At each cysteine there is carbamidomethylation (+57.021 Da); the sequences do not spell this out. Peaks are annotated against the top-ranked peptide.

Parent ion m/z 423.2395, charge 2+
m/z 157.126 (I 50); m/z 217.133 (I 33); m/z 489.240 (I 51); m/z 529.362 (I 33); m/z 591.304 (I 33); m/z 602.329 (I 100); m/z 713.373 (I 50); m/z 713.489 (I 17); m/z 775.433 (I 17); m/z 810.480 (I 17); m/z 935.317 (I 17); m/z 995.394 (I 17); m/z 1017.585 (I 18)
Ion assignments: b4 489.240 | b5 602.329
Proposed sequence: SRMNLPK [probable]
Calculated mass: 844.4589 Da
Precursor error: +6.5 ppm
Intensity explained: 33%
Measured neutral mass: 844.464 Da

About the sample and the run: Proteolysis was carried out with trypsin.